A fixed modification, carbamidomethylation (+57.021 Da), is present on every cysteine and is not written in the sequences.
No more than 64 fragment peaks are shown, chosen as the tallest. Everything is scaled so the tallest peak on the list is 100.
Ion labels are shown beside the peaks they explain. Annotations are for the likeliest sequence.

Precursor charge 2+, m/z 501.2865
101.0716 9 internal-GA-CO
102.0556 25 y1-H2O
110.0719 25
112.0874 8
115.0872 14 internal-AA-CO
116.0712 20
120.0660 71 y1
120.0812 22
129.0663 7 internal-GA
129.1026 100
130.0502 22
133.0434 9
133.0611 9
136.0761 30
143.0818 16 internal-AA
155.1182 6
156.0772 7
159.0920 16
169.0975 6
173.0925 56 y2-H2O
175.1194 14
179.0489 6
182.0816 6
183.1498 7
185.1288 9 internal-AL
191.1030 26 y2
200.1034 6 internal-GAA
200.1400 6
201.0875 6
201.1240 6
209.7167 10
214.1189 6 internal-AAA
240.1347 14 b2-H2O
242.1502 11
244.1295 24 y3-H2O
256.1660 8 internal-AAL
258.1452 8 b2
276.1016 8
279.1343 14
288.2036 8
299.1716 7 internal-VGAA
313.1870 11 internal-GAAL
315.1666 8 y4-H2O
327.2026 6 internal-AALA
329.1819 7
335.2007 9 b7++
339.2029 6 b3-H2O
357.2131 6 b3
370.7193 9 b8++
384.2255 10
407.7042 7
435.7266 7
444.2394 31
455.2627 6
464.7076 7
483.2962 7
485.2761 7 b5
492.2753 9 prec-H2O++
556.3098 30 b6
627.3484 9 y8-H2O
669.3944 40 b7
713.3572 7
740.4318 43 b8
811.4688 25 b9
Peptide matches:
* KEVGAALAAAT (confident, 99%)
Modifications: none; Theoretical neutral mass: 1000.5553 Da; Intensity explained: 53%; Bonds covered: 8 of 10; Neutral mass: 1000.558 Da; Order not shown by the fragments: K1-E2, G4-A5

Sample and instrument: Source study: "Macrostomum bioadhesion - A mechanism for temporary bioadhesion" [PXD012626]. Derived from Macrostomum lignano. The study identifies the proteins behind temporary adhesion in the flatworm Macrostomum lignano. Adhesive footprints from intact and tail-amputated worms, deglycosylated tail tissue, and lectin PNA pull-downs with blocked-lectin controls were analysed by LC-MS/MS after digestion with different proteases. Sample details: strain: DV1; material: tail tissue; extract: deglycosylated. The proteins underwent Lys-N digestion. Instrument: Q Exactive (fragmentation by HCD).